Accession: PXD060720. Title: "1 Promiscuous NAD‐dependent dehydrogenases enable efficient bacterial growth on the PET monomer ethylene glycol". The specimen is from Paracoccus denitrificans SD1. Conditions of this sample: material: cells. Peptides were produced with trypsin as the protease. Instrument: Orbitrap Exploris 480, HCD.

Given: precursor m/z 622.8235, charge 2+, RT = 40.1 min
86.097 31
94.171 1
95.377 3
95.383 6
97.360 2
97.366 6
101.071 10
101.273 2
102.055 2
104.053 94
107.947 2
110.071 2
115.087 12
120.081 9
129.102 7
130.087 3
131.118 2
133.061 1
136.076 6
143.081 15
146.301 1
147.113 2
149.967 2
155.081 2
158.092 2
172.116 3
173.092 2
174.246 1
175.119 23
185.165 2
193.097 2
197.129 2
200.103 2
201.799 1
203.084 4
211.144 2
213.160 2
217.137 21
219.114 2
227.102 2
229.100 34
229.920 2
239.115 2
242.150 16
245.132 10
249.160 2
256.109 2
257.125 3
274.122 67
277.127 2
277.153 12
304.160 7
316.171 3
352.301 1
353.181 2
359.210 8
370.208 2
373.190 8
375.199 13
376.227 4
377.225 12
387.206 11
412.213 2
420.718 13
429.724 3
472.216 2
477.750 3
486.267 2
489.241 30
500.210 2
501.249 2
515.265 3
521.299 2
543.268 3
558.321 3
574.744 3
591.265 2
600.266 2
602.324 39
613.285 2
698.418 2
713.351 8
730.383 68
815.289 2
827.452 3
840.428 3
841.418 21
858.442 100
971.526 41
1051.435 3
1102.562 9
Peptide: AAMLQQLNAER
Reliability: 99%
Runners-up: none
Formula: C51H89N17O17S
Calculated mass: 1243.6343 Da
Error: -1.5 ppm
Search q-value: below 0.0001
Source protein: SPFH domain, Band 7 family protein (Pden_0057, A1AY30)
Protein positions: 180-190
Organism: Paracoccus denitrificans
Assignments: imm(L/I) (86.097), imm(Q) (101.071), imm(E) (102.055), imm(M) (104.053), a2 (115.087), b2 (143.081), y1-NH3 (158.092), y1 (175.119), AM internal (203.084), ML-CO internal (217.137), LQ internal (242.150), ML internal (245.132), b3-H2O (256.109), QQ internal (257.125), b3 (274.122), y2 (304.160), AML internal (316.171), a4 (359.210), LQQ internal (370.208), MLQ internal (373.190), y3 (375.199), b4 (387.206), y7-H2O^2+ (420.718), y7^2+ (429.724), y4-NH3 (472.216), y8-NH3^2+ (477.750), y8^2+ (486.267), y4 (489.241), MLQQ internal (501.249), b5 (515.265), y9-NH3^2+ (543.268), y5 (602.324), y6-NH3 (713.351), y6 (730.383), y7-H2O (840.428), y7-NH3 (841.418), y7 (858.442), y8 (971.526), y9 (1102.562)